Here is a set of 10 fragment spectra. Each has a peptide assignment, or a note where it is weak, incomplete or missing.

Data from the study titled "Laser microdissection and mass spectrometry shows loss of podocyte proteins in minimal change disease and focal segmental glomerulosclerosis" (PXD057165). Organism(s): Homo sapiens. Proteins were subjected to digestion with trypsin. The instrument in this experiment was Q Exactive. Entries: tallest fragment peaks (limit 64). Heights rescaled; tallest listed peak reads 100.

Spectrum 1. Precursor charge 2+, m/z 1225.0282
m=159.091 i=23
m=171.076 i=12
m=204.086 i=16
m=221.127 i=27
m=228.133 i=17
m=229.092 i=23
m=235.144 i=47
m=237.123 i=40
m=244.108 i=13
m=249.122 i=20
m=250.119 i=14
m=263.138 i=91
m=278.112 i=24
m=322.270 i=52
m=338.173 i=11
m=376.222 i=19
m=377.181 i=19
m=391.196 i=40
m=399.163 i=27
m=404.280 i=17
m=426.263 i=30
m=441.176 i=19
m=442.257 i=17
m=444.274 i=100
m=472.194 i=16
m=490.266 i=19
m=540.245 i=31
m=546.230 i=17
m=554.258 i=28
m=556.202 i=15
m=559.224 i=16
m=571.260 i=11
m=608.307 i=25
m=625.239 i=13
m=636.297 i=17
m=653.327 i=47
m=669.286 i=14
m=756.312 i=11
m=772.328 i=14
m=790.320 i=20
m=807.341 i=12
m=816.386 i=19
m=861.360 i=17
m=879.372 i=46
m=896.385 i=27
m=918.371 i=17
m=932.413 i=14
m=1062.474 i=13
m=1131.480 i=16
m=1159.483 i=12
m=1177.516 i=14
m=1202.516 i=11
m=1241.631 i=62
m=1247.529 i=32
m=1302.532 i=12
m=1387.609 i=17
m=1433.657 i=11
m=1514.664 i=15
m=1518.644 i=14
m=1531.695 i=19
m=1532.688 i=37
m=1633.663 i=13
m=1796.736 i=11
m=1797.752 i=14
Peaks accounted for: none
Ranked matches: not identified

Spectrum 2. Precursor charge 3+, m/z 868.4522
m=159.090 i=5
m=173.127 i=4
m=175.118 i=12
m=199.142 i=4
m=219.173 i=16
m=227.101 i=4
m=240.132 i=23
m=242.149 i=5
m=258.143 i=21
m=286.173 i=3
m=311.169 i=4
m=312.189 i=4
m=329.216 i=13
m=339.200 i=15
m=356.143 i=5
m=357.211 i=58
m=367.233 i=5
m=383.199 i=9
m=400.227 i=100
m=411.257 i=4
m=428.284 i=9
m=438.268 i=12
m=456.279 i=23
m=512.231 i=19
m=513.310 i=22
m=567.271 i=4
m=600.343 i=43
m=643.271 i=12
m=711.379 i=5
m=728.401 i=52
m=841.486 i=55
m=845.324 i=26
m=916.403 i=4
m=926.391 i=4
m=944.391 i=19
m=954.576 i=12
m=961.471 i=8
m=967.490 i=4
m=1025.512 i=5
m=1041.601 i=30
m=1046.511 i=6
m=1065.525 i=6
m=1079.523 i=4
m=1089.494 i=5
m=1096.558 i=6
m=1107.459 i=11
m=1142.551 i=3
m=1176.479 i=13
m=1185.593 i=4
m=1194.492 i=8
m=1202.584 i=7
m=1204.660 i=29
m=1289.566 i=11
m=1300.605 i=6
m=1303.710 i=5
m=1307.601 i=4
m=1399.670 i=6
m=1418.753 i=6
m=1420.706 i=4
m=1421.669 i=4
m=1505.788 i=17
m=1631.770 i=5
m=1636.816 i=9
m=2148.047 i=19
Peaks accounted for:
- y(1), 175.118
- y(3), 400.227
- y(4), 513.310
- y(5), 600.343
- y(6), 728.401
- y(7), 841.486
- y(8), 954.576
- y(9), 1041.601
- y(10), 1204.660
- y(12), 1418.753
- y(13), 1505.788
- y(14), 1636.816
- y(18), 2148.047
- b(3), 258.143
- b(4), 357.211
- b(5), 456.279
- b(12), 1300.605
- b(13), 1399.670
- y(3)-NH3, 383.199
- y(6)-NH3, 711.379
- y(18)-H2O 2+, 1065.525
- b(3)-H2O, 240.132
- b(4)-H2O, 339.200
- b(5)-H2O, 438.268
- a(4), 329.216
- a(5), 428.284
- int VV, 199.142
- int PE, 227.101
- int LQ, 242.149
- int SVV, 286.173
- int PEE, 356.143
- int PEEK(+27.99), 512.231
- int PEEK(+27.99)M, 643.271
Ranked matches: {"ASVVVPEEK(+27.99)MSDVYSILQSIPQR": "90%"}
Monoisotopic mass: 2602.3313 Da
Precursor mass error: +1.3 ppm
Intensity explained: 76%
Protein match: Exostosin-2 (EXT2, Q93063)
Taxon: Homo sapiens

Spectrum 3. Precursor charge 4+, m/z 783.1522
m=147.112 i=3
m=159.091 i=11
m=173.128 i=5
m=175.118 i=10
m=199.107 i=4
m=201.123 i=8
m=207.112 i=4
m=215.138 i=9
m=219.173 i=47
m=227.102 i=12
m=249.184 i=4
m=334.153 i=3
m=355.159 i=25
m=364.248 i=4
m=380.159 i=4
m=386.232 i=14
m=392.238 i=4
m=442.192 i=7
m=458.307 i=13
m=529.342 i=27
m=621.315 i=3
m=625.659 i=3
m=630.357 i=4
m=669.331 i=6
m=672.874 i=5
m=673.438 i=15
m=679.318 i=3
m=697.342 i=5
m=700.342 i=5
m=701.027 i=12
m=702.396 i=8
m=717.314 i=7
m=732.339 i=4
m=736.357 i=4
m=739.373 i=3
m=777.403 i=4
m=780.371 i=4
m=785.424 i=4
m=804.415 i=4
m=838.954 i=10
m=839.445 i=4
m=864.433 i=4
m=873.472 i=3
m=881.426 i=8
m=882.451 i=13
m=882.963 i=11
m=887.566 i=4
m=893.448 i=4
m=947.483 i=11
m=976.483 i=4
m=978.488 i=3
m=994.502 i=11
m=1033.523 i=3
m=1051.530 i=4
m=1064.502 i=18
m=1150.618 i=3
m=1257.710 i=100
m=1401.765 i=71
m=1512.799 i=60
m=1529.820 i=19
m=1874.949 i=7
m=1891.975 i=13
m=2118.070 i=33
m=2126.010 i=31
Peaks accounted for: none
Ranked matches: unidentified

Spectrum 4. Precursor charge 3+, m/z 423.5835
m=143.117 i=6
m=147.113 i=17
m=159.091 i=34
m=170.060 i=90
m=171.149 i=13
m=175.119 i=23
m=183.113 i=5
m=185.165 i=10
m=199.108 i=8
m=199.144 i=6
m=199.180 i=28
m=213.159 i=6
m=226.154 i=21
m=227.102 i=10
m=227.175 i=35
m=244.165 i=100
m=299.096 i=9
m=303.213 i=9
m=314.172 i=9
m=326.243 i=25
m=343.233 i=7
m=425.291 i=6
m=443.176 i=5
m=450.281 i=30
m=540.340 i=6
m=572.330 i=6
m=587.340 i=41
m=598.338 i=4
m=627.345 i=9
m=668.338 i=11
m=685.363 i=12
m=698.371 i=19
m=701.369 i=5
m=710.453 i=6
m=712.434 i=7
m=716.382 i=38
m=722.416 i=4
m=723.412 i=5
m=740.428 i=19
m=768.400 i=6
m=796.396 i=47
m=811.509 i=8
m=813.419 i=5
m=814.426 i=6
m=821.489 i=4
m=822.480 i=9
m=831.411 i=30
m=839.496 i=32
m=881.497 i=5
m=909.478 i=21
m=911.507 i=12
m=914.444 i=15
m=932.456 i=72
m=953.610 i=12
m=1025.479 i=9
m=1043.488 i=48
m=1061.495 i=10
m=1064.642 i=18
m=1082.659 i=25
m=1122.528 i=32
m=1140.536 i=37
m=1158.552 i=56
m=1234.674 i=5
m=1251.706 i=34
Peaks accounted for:
- y(1), 147.113
- y(2), 244.165
- y(3), 343.233
- y(6), 712.434
- y(7), 811.509
- y(8), 953.610
- y(9), 1082.659
- b(5), 685.363
- b(6), 813.419
- y(2)-H2O, 226.154
- y(9)-H2O, 1064.642
- b(5)-NH3, 668.338
- b(6)-NH3, 796.396
- b(7)-NH3, 909.478
- Imm-W, 159.091
Ranked matches: {"WEK(+14.02)VQQLVPK": "85%", "something unlisted": "15%"}
Monoisotopic mass: 1267.7289 Da
Precursor mass error: -0.1 ppm
Intensity explained: 27%
Protein match: Alpha-actinin-4 (ACTN4, O43707)
Taxon: Homo sapiens

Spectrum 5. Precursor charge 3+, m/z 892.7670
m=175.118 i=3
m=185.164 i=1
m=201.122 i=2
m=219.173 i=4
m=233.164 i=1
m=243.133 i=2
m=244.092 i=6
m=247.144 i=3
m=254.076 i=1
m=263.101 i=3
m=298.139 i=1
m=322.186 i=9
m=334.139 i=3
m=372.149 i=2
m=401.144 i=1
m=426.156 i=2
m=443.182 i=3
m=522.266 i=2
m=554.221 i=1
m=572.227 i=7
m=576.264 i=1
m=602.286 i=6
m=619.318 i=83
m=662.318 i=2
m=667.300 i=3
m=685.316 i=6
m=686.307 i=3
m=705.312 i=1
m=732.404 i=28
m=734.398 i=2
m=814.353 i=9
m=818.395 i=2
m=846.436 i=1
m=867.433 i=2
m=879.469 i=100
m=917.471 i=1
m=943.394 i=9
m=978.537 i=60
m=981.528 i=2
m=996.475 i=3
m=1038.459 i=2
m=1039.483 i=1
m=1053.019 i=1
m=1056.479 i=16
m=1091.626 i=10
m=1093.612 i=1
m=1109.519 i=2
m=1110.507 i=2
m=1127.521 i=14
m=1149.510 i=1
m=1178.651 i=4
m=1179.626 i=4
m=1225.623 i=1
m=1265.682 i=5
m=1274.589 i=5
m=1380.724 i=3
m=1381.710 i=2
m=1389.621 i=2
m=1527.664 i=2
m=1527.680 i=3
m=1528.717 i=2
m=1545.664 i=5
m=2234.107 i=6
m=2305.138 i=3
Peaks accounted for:
- y(1), 175.118
- y(2), 322.186
- y(4), 522.266
- y(5), 619.318
- y(6), 732.404
- y(7), 879.469
- y(8), 978.537
- y(9), 1091.626
- y(10), 1178.651
- y(11), 1265.682
- y(15) 2+, 867.433
- y(17) 2+, 996.475
- y(18) 2+, 1053.019
- y(19), 2234.107
- y(20), 2305.138
- b(3), 244.092
- b(4), 372.149
- b(5), 443.182
- b(6), 572.227
- b(7), 685.316
- b(8), 814.353
- b(9), 943.394
- b(10), 1056.479
- b(11), 1127.521
- b(12), 1274.589
- y(5)-NH3, 602.286
- b(5)-NH3, 426.156
- b(6)-H2O, 554.221
- b(7)-H2O, 667.300
- b(10)-H2O, 1038.459
- b(11)-H2O, 1109.519
- b(11)-NH3, 1110.507
- int SL, 201.122
- int EL, 243.133
- int VF, 247.144
- int PAE, 298.139
Ranked matches: {"GADQAELEEIAFDSSLVFIPAEFR, carrying a sodium ion in place of a proton (+21.982 Da) at an undetermined site": "90%"}
Protein match: Collagen alpha-3(VI) chain (COL6A3, P12111)
Taxon: Homo sapiens

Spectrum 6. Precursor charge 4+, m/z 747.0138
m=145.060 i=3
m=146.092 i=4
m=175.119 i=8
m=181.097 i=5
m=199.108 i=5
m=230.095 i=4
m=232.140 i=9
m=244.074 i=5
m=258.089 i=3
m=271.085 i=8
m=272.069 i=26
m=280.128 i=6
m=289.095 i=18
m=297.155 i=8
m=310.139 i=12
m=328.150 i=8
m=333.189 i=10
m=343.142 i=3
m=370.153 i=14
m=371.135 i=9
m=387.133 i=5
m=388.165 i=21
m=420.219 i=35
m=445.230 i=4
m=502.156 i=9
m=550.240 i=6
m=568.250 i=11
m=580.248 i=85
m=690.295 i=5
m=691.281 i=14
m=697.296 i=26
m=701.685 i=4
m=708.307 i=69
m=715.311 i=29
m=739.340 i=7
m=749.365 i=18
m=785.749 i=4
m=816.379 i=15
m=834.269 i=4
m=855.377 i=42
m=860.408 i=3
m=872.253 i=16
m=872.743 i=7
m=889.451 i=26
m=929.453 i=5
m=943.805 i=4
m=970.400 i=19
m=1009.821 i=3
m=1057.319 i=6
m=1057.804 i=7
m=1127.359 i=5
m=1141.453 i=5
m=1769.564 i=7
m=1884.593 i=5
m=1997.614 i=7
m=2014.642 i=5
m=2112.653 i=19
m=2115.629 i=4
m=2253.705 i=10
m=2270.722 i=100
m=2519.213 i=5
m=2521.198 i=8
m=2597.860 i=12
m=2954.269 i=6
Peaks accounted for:
- y(1), 175.119
- y(2), 232.140
- y(3), 333.189
- y(4), 420.219
- y(5), 580.248
- y(6), 708.307
- y(7), 855.377
- y(8), 970.400
- y(10), 1141.453
- y(15), 1769.564
- y(16), 1884.593
- y(19), 2270.722
- y(22), 2597.860
- b(2), 289.095
- b(3), 388.165
- b(6), 715.311
- y(6)-H2O, 690.295
- y(6)-NH3, 691.281
- y(19)-NH3, 2253.705
- y(19)-NH3 2+, 1127.359
- b(2)-H2O, 271.085
- b(2)-NH3, 272.069
- b(3)-H2O, 370.153
- b(3)-NH3, 371.135
- b(5)-H2O, 568.250
- b(6)-H2O, 697.296
- b(17)-H2O, 1997.614
- b(18)-H2O, 2112.653
- int PT-H2O, 181.097
- int PT, 199.108
- int PC(+57.02)-CO, 230.095
- int PC(+57.02), 258.089
- int PTE-H2O, 310.139
- int PTE, 328.150
- int EPC(+57.02), 387.133
- int PC(+57.02)ED, 502.156
Ranked matches: {"QC(+57.02)VPTEPC(+57.02)EDAEDDC(+57.02)GNDFQC(+57.02)STGR, carrying a calcium ion in place of two protons (+37.947 Da) at an undetermined site": "90%"}
Protein match: Complement component C9 (C9, P02748)
Taxon: Homo sapiens

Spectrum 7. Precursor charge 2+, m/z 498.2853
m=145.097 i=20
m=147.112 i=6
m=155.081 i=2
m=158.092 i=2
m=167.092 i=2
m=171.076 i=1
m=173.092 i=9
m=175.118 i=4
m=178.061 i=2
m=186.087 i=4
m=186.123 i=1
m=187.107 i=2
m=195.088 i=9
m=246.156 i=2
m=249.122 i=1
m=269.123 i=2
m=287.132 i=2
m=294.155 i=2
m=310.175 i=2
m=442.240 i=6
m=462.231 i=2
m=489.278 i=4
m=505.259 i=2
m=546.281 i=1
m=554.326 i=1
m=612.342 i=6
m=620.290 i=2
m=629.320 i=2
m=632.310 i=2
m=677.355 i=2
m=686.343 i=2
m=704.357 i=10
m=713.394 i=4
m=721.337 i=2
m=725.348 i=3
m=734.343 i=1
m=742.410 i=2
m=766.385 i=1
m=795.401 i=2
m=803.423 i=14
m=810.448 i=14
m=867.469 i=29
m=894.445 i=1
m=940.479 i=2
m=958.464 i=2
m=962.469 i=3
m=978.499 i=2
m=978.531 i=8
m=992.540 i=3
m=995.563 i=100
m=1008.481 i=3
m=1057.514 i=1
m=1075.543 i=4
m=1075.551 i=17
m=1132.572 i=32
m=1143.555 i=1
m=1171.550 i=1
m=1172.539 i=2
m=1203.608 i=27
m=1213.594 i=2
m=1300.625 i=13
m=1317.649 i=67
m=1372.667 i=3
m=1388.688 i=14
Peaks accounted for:
- y(1), 175.118
- y(4), 442.240
- y(6), 612.342
- y(7), 713.394
- y(8), 810.448
- y(9), 867.469
- b(2), 186.123
- b(6), 554.326
- y(1)-NH3, 158.092
- parent-H2O 2+, 489.278
- parent, 995.563
Ranked matches: {"KGPTGLP(+15.99)GPR": "35%", "something unlisted": "65%"}

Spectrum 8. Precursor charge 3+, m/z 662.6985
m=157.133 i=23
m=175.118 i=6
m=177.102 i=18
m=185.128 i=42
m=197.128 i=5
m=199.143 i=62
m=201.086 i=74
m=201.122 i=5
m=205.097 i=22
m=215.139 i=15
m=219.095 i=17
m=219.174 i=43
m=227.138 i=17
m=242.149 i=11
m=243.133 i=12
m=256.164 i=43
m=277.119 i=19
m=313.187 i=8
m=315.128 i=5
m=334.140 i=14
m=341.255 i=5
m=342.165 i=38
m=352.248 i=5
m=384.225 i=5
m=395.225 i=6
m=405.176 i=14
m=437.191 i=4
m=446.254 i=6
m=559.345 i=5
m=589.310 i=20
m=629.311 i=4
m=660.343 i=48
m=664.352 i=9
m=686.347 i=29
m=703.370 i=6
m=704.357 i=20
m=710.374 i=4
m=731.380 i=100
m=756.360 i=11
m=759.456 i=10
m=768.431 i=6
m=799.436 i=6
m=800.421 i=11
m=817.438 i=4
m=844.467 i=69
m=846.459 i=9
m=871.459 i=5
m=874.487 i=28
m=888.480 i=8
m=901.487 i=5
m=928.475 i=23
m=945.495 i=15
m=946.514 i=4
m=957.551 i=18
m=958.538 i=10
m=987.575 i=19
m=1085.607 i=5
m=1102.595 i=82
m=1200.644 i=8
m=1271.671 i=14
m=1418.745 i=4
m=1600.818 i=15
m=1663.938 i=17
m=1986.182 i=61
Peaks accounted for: none
Ranked matches: no peptide assigned

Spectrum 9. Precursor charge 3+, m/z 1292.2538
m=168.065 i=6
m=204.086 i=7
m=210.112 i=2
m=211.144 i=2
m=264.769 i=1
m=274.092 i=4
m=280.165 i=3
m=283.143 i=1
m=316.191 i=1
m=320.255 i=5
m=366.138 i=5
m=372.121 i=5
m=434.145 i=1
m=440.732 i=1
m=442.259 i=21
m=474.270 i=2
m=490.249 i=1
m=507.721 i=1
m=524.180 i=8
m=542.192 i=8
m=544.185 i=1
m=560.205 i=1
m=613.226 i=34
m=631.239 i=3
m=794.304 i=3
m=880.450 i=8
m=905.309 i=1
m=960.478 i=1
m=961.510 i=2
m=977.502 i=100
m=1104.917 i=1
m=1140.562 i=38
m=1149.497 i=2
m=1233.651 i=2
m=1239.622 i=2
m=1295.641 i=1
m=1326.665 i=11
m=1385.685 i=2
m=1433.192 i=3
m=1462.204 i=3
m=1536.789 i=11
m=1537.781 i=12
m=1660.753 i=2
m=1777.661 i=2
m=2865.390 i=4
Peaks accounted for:
- y(8), 880.450
- y(8) 2+, 440.732
- y(9), 977.502
- y(10), 1140.562
- y(11), 1239.622
- y(12), 1326.665
- y(14), 1536.789
- b(3), 372.121
- b(5), 560.205
- b(6), 631.239
- b(7), 794.304
- y(9)-NH3, 960.478
- b(5)-H2O, 542.192
- b(6)-H2O, 613.226
- int PL, 211.144
- y(14) 13C, 1537.781
Ranked matches: {"C(+39.99)VESTAYC(+57.02)GPPPSINNGDTTSFPLSVYPPGSTVTYR": "40%", "something unlisted": "60%"}

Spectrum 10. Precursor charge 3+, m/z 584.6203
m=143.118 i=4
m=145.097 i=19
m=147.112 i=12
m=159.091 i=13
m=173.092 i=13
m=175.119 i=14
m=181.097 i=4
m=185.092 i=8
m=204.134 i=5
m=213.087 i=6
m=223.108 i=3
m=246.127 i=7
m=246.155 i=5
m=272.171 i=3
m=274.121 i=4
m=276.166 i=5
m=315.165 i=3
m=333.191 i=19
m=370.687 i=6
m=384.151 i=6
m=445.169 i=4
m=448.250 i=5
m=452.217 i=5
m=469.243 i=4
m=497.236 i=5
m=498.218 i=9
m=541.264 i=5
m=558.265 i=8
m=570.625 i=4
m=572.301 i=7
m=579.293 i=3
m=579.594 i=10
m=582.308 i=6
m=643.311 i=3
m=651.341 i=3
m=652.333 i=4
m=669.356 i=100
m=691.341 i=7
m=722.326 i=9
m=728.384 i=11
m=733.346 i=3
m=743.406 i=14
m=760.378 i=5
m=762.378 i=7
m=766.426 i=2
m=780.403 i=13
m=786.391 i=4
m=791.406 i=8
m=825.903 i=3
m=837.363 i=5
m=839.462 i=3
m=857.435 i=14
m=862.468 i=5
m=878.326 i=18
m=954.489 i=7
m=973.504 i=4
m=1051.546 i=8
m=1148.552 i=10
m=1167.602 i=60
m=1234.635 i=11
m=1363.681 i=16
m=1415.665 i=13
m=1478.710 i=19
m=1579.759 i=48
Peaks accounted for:
- y(1), 147.112
- y(2), 204.134
- y(7), 743.406
- y(10) 2+, 582.308
- y(11), 1234.635
- y(12), 1363.681
- y(13), 1478.710
- y(14), 1579.759
- y(15) 2+, 825.903
- b(2), 173.092
- y(3)-NH3, 315.165
- a(2), 145.097
Ranked matches: {"TATDEAYK(+14.02)DPSNLQGK": "75%", "TATDEAYKD(+14.02)PSNLQGK": "15%", "something unlisted": "10%"}
Protein match: Spectrin alpha chain, non-erythrocytic 1 (SPTAN1, Q13813)
Taxon: Homo sapiens